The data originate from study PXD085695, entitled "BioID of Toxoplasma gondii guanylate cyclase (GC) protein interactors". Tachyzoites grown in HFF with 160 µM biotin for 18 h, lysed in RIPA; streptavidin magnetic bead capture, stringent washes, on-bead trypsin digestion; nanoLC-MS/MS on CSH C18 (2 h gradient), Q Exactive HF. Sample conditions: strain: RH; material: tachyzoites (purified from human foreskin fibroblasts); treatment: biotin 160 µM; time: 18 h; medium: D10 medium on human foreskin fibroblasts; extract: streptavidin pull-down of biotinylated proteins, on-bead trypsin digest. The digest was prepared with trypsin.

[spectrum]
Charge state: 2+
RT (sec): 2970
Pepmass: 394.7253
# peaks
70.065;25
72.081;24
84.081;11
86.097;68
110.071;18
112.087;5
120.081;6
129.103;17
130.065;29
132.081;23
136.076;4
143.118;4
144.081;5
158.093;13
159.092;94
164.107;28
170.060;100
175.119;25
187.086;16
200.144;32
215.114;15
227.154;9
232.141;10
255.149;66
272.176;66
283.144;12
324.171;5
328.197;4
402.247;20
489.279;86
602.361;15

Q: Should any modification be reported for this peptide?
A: The answer is no.

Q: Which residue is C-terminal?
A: R, arginine.

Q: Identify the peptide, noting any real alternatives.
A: WLSGLGR
Confidence: secure
Other candidates: none close

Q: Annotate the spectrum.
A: 86.097 imm(L/I), 112.087 imm(R-NH3), 158.093 y1-NH3, 159.092 imm(W), 175.119 y1, 215.114 y2-NH3, 232.141 y2, 272.176 a2, 328.197 y3-NH3, 402.247 y4, 489.279 y5, 602.361 y6

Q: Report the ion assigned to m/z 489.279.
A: m/z 489.279 represents y5, namely the last 5 residues (SGLGR), charge 1+.